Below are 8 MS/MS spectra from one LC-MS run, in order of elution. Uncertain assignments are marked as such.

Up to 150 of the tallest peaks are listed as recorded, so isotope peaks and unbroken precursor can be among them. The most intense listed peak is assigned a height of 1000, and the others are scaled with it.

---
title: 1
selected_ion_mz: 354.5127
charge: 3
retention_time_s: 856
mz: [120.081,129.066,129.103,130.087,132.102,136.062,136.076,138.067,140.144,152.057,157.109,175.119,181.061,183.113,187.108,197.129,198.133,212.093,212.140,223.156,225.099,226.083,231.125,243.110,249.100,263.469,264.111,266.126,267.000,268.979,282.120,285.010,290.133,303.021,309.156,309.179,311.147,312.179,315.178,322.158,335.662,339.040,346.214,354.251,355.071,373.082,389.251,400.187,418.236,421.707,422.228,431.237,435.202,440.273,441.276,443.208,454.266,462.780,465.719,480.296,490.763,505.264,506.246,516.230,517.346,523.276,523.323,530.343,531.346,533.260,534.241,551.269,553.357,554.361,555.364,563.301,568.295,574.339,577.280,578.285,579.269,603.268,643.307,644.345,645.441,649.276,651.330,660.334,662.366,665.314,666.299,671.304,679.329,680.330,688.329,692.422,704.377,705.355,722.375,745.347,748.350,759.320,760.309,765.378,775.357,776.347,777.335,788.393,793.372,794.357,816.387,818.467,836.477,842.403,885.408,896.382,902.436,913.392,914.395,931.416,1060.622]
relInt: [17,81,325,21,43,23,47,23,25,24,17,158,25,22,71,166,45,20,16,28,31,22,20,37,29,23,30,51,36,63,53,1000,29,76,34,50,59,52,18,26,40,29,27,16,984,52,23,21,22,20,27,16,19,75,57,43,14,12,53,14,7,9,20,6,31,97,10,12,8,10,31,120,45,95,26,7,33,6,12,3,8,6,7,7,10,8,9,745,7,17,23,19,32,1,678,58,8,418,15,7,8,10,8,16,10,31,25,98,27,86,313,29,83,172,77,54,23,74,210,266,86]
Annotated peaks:
| m/z | ion |
|---|---|
| 132.10 | y1 |
| 266.13 | b2 |
| 422.23 | b3 |
| 551.27 | b4 |
| 688.33 | b5 |
| 816.39 | b6 |
| 465.72 | b7++ |
| 249.10 | b2-NH3 |
| 533.26 | b4-H2O |
| 534.24 | b4-NH3 |
| 671.30 | b5-NH3 |
| 335.66 | b5-H2O++ |
| 400.19 | b6-NH3++ |
| 523.28 | a4 |
| 660.33 | a5 |
| 788.39 | a6 |
Shortlist:
1. HQREHQNI (strong)
Formula: C43H68N18O14
Calculated monoisotopic mass: 1060.5162 Da
Precursor error: +0.0 ppm

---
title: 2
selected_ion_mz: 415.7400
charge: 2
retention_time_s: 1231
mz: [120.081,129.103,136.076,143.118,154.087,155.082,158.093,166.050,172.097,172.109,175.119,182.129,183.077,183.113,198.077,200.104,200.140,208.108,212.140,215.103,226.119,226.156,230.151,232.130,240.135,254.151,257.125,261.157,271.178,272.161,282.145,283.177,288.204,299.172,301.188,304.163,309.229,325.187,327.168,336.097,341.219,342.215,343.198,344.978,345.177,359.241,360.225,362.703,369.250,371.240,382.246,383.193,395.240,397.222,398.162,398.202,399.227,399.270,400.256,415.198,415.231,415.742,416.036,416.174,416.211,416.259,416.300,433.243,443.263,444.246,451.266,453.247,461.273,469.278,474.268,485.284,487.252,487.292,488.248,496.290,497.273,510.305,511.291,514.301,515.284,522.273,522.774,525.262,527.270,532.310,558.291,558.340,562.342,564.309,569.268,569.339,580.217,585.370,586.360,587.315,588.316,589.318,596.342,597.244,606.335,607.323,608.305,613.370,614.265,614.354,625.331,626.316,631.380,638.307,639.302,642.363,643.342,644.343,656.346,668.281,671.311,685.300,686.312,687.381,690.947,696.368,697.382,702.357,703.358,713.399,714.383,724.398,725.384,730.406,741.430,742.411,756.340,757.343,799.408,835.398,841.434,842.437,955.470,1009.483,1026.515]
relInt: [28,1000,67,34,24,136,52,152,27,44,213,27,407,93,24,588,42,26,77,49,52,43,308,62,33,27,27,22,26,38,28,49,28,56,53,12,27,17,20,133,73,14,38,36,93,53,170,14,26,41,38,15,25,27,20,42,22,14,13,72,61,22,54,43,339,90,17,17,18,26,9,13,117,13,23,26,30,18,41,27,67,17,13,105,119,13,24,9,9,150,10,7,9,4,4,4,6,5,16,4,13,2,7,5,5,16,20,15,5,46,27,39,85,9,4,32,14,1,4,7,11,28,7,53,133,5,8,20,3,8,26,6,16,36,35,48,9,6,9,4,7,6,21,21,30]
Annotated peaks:
| m/z | ion |
|---|---|
| 232.13 | y2 |
| 360.23 | y3 |
| 461.27 | y4 |
| 532.31 | y5 |
| 631.38 | y6 |
| 200.10 | b2 |
| 299.17 | b3 |
| 713.40 | b7 |
| 215.10 | y2-NH3 |
| 342.22 | y3-H2O |
| 343.20 | y3-NH3 |
| 443.26 | y4-H2O |
| 444.25 | y4-NH3 |
| 514.30 | y5-H2O |
| 515.28 | y5-NH3 |
| 613.37 | y6-H2O |
| 614.35 | y6-NH3 |
| 741.43 | y7-H2O |
| 742.41 | y7-NH3 |
| 183.08 | b2-NH3 |
| 282.15 | b3-NH3 |
| 453.25 | b5-H2O |
| 696.37 | b7-NH3 |
| 172.11 | a2 |
| 271.18 | a3 |
| 415.74 | precursor++ |
| 254.15 | VAT-H2O internal |
| 272.16 | VAT internal |
| 283.18 | ATK-H2O internal |
| 301.19 | ATK internal |
| 400.26 | VATK internal |
| 415.23 | ATKN internal |
Shortlist:
1. AQVATKNV (strong)
Formula: C35H63N11O12
Calculated monoisotopic mass: 829.4658 Da
Precursor error: -0.4 ppm

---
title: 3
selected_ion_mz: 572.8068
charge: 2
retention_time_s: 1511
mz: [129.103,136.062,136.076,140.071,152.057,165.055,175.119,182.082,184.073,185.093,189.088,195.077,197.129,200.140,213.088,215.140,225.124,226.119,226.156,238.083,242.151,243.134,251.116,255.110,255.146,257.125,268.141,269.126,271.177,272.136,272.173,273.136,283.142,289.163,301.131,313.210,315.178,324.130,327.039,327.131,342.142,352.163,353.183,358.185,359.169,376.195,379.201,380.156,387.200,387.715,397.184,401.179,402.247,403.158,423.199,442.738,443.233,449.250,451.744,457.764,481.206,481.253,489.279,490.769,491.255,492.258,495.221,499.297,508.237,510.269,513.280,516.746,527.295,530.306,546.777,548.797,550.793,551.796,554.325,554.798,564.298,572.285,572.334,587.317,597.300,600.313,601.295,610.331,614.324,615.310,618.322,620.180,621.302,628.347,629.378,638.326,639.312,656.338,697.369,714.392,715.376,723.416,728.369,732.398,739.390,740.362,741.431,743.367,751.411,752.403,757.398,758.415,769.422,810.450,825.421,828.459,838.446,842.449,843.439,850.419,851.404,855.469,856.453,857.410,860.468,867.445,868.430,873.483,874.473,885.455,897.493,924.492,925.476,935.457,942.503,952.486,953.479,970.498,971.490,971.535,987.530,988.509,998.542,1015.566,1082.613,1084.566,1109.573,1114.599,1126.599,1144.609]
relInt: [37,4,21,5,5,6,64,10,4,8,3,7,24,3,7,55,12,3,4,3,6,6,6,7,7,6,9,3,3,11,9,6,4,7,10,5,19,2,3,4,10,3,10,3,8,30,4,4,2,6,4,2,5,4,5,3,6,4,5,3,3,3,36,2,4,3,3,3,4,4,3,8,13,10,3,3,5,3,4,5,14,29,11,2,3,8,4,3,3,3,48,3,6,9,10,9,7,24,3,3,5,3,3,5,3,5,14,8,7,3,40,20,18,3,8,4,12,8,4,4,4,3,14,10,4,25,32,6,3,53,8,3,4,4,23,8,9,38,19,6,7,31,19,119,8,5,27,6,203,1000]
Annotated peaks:
| m/z | ion |
|---|---|
| 175.12 | y1 |
| 289.16 | y2 |
| 376.20 | y3 |
| 489.28 | y4 |
| 618.32 | y5 |
| 387.72 | y6++ |
| 451.74 | y7++ |
| 1015.57 | y8 |
| 243.13 | b2 |
| 527.30 | b4 |
| 656.34 | b5 |
| 769.42 | b6 |
| 856.45 | b7 |
| 970.50 | b8 |
| 272.14 | y2-NH3 |
| 358.19 | y3-H2O |
| 359.17 | y3-NH3 |
| 600.31 | y5-H2O |
| 601.30 | y5-NH3 |
| 757.40 | y6-NH3 |
| 379.20 | y6-NH3++ |
| 885.46 | y7-NH3 |
| 442.74 | y7-H2O++ |
| 443.23 | y7-NH3++ |
| 998.54 | y8-NH3 |
| 225.12 | b2-H2O |
| 353.18 | b3-H2O |
| 510.27 | b4-NH3 |
| 255.15 | b4-H2O++ |
| 638.33 | b5-H2O |
| 639.31 | b5-NH3 |
| 751.41 | b6-H2O |
| 752.40 | b6-NH3 |
| 838.45 | b7-H2O |
| 952.49 | b8-H2O |
| 953.48 | b8-NH3 |
| 215.14 | a2 |
| 499.30 | a4 |
| 628.35 | a5 |
| 741.43 | a6 |
| 828.46 | a7 |
| 942.50 | a8 |
| 564.30 | precursor-NH3++ |
| 1144.61 | precursor |
Shortlist:
1. ELQREISNR (very strong)
Formula: C46H81N17O17
Calculated monoisotopic mass: 1143.5996 Da
Precursor error: -0.5 ppm

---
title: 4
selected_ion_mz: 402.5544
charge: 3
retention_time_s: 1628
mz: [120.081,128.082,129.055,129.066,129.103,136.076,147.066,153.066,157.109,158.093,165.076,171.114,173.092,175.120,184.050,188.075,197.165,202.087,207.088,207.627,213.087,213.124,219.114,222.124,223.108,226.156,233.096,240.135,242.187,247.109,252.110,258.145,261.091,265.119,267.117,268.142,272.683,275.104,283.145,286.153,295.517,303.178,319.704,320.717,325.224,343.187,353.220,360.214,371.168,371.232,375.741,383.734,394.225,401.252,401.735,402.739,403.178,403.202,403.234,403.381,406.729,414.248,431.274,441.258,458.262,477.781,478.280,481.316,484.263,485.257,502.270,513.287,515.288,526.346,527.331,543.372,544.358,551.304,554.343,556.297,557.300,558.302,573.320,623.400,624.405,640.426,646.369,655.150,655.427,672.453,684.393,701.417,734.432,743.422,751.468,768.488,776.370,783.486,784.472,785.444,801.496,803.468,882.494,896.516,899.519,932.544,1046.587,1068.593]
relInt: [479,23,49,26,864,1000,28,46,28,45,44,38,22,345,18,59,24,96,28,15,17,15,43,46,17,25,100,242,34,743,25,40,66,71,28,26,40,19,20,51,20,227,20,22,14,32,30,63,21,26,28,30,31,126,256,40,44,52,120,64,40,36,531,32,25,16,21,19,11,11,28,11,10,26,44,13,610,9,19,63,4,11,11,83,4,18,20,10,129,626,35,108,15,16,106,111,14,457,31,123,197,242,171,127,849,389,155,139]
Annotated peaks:
| m/z | ion |
|---|---|
| 175.12 | y1 |
| 543.37 | y4 |
| 640.43 | y5 |
| 320.72 | y5++ |
| 768.49 | y6 |
| 477.78 | y8++ |
| 1068.59 | y9 |
| 252.11 | b2 |
| 776.37 | b7 |
| 157.11 | y1-H2O |
| 158.09 | y1-NH3 |
| 526.35 | y4-NH3 |
| 623.40 | y5-NH3 |
| 275.10 | b5-NH3++ |
| 624.41 | y5-NH3 iso1 |
Shortlist:
1. HNADQPLRVR (strong)
Formula: C50H84N20O15
Calculated monoisotopic mass: 1204.6425 Da
Precursor error: -0.9 ppm

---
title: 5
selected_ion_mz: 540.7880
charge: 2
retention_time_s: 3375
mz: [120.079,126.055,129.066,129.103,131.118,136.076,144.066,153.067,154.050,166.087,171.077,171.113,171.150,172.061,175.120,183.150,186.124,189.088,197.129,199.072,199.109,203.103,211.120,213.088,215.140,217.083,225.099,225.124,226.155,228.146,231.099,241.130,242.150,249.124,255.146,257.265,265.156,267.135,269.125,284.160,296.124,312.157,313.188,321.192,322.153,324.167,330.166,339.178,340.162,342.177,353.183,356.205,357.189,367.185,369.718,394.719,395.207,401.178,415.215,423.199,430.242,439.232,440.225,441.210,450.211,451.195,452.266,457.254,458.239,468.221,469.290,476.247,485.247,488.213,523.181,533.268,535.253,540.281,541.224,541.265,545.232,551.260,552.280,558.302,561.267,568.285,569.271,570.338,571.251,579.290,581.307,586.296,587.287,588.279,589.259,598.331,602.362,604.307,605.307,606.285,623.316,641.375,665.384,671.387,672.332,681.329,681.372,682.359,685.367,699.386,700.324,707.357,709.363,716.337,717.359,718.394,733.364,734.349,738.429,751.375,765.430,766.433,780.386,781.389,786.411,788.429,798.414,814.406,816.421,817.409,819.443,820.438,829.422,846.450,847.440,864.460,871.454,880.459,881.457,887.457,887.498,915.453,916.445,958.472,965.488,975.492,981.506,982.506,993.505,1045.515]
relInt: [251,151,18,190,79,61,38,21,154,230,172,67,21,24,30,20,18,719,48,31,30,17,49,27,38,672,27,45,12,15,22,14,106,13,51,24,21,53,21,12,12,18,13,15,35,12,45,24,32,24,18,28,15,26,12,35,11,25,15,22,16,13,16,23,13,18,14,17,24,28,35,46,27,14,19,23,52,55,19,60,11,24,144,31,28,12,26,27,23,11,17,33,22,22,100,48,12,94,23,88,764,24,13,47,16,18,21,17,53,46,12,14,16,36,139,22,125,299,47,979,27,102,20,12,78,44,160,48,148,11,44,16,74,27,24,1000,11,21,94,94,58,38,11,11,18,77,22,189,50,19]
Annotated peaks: no assignments
Shortlist: unassigned

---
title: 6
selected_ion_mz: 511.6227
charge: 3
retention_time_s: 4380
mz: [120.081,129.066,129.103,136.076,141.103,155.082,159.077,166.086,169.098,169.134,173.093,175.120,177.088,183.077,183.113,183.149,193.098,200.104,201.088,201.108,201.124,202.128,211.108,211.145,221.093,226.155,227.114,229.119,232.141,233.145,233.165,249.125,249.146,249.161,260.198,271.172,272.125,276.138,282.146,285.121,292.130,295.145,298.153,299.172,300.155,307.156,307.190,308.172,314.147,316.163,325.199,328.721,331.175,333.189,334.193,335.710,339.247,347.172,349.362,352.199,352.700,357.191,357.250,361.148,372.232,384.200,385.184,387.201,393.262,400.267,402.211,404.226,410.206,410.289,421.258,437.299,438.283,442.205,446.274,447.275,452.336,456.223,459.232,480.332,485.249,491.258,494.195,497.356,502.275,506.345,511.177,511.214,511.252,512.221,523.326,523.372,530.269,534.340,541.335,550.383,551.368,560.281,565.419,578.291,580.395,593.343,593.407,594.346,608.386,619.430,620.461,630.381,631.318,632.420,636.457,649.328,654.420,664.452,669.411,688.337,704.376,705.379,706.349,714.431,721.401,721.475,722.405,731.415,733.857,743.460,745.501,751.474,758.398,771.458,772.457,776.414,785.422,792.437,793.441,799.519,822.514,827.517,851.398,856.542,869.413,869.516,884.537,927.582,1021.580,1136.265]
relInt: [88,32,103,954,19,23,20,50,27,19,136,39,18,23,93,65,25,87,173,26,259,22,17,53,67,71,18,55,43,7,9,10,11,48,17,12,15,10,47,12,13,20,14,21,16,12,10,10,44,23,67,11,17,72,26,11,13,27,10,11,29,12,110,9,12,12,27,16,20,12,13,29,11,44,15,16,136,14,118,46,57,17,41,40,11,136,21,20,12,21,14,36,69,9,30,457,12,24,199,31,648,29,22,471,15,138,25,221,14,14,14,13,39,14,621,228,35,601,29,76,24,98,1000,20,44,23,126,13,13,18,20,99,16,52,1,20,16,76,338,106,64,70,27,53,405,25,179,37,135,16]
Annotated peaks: no assignments
Shortlist: no peptide assigned

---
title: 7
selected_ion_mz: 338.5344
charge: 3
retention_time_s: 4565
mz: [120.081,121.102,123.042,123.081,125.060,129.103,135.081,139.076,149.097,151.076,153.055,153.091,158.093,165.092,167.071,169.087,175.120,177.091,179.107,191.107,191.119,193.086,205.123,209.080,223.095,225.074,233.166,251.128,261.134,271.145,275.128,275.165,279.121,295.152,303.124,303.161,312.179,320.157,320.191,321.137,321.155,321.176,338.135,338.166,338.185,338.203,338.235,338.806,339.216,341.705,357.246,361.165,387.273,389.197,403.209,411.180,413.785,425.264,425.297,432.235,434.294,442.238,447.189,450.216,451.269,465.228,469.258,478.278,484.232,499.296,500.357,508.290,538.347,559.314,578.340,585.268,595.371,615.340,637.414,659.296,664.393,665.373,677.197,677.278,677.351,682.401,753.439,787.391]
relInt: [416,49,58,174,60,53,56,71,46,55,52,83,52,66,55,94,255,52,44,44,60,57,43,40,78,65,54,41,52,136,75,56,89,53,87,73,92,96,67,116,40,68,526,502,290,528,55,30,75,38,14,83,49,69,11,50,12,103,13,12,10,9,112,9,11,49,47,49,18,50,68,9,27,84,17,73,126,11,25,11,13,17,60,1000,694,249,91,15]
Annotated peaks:
| m/z | ion |
|---|---|
| 175.12 | y1 |
| 312.18 | y2 |
| 425.26 | y3 |
| 538.35 | y4 |
| 595.37 | y5 |
| 682.40 | y6 |
| 341.71 | y6++ |
| 753.44 | y7 |
| 158.09 | y1-NH3 |
| 295.15 | y2-NH3 |
| 578.34 | y5-NH3 |
| 664.39 | y6-H2O |
| 665.37 | y6-NH3 |
| 233.17 | a2 |
| 120.08 | F immonium |
Shortlist:
1. LFASGLIHR (very strong)
Formula: C47H76N14O11
Calculated monoisotopic mass: 1012.5818 Da
Precursor error: -0.4 ppm

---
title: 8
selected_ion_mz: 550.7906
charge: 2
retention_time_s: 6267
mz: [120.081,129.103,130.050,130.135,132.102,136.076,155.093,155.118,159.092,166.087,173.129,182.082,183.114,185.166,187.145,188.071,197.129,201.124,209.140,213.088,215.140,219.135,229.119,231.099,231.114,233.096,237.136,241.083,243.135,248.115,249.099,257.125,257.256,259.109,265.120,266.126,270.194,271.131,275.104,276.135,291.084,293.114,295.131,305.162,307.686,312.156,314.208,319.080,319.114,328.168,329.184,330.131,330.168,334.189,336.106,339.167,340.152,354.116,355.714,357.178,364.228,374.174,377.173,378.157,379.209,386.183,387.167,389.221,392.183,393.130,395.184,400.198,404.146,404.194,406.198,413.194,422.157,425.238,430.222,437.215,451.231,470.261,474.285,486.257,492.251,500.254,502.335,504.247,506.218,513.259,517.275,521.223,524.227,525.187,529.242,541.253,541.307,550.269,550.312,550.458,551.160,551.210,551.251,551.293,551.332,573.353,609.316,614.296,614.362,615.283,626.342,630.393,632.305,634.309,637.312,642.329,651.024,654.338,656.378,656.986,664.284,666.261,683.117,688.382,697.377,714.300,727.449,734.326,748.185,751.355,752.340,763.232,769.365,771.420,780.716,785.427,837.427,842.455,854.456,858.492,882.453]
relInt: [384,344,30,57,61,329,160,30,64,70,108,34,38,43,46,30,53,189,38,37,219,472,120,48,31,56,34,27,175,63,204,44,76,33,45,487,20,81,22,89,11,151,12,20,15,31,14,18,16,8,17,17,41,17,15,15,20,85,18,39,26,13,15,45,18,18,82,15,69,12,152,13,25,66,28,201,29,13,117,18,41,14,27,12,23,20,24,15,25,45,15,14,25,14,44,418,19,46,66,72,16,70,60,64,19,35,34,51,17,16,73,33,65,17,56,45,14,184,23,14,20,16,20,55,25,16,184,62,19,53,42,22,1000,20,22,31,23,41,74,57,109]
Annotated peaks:
| m/z | ion |
|---|---|
| 219.14 | y2 |
| 266.13 | b2 |
| 413.19 | b3 |
| 541.25 | b4 |
| 271.13 | b4++ |
| 654.34 | b5 |
| 769.37 | b6 |
| 882.45 | b7 |
| 492.25 | b8++ |
| 201.12 | y2-H2O |
| 314.21 | y3-H2O |
| 248.12 | b2-H2O |
| 249.10 | b2-NH3 |
| 395.18 | b3-H2O |
| 524.23 | b4-NH3 |
| 637.31 | b5-NH3 |
| 751.36 | b6-H2O |
| 752.34 | b6-NH3 |
| 513.26 | a4 |
| 626.34 | a5 |
| 854.46 | a7 |
| 187.15 | IT-CO internal |
| 197.13 | IT-H2O internal |
| 215.14 | IT internal |
| 229.12 | LD internal |
| 276.14 | QF internal |
| 312.16 | DIT-H2O internal |
| 330.17 | DIT internal |
| 357.18 | QLD internal |
| 389.22 | FQL internal |
| 404.19 | QFQ internal |
| 470.26 | QLDI internal |
| 504.25 | FQLD internal |
| 517.28 | QFQL internal |
| 120.08 | F immonium |
Shortlist:
1. HQFQLDITV (strong)
Formula: C50H77N13O15
Calculated monoisotopic mass: 1099.5662 Da
Precursor error: +0.4 ppm

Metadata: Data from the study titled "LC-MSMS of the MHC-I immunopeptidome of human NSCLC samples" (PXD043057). The sample analysed here came from Homo sapiens. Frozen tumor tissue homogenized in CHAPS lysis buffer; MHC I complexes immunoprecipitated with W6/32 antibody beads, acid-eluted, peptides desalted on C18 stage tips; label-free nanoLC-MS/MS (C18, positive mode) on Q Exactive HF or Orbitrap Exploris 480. Recorded for this sample: material: lung tumor tissue; clinical group: non-small cell lung carcinoma; extract: MHC class I immunoprecipitation (W6/32), eluted peptides. A protease was not used on the sample before the peptides were measured.